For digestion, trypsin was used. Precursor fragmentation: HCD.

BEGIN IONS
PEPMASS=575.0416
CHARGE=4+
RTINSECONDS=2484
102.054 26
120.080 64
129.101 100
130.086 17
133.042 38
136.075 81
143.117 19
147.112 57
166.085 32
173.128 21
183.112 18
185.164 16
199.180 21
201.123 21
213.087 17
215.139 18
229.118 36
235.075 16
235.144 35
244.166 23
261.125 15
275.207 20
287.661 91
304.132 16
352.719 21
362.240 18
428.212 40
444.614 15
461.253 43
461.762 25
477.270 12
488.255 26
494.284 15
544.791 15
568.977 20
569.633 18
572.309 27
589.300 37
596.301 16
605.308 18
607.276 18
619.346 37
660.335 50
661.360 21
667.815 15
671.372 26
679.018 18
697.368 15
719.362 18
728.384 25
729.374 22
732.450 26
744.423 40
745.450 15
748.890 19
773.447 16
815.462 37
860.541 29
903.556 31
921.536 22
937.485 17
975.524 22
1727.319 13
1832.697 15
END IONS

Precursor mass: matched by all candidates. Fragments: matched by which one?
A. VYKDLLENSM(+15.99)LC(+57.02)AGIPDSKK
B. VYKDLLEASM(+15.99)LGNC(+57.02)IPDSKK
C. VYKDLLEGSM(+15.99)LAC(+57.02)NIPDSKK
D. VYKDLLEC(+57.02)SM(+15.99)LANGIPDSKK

Option: A; peptide: VYKDLLENSM(+15.99)LC(+57.02)AGIPDSKK. Ion matches (b and y): 12 for A, 7 for B, 7 for C and 8 for D.

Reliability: high
Annotated peaks: 102.054 imm(E), 129.101 y1-H2O, 130.086 y1-NH3, 133.042 imm(C(cam)), 136.075 imm(Y), 147.112 y1, 235.144 a2, 275.207 y2, 287.661 y5²⁺, 362.240 y3, 428.212 PDSK internal, 477.270 y4, 488.255 b8²⁺, 544.791 y10²⁺, 619.346 b5, 679.018 y18³⁺, 744.423 y7, 815.462 y8, 975.524 b8